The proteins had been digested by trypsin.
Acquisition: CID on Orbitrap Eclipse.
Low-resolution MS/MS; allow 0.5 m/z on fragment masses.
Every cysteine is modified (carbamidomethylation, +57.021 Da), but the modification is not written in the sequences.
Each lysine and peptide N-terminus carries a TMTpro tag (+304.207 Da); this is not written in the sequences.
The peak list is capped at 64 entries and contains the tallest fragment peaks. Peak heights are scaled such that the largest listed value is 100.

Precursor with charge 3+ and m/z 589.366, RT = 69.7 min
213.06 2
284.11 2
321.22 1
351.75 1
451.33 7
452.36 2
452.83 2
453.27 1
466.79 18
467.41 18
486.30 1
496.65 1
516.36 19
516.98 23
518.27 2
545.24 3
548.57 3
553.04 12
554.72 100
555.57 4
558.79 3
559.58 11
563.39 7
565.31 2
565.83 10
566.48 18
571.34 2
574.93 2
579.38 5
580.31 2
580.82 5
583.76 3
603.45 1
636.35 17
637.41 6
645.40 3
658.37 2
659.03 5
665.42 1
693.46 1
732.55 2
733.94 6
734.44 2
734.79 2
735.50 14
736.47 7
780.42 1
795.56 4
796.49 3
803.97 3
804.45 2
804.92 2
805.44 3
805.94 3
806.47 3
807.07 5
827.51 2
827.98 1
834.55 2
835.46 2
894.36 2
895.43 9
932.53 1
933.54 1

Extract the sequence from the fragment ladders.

For precursor m/z 589.366 and charge 3+: neutral mass 1765.076 Da.

y series (read from the C-terminus; start 19.018, water plus a proton):
y1 451.33: +432.31 = K(+304.21)
y2 579.38: +128.05 = Q
y3 636.35: +56.97 = G
y4 735.50: +99.15 = V
y5 834.55: +99.05 = V
Remainder from the last y ion to MH+: 931.53 = a gap, left open

Reading the b ions from the N-terminus, with a proton (1.007) as the start:
b 795.56: +794.55 = a gap, left open
b 932.53: +136.97 = H

Combined: <gap 794.55>HVVGQK. These steps give only the mass of each gap.

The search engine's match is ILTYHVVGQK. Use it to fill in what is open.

(tmtpro)-ILTY weighs 794.486, for the gap of 794.55.
The whole peptide comes to 1765.075 Da, against 1765.076 measured.

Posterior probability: 98%
Assignments:
451.33 → y1
452.36 → y1 iso1
466.79 → b5++
516.36 → b6++
565.83 → b7++
579.38 → y2
580.31 → y2 iso1
636.35 → y3
637.41 → y3 iso1
658.37 → b9++
735.50 → y4
736.47 → y4 iso1
795.56 → b4
834.55 → y5
932.53 → b5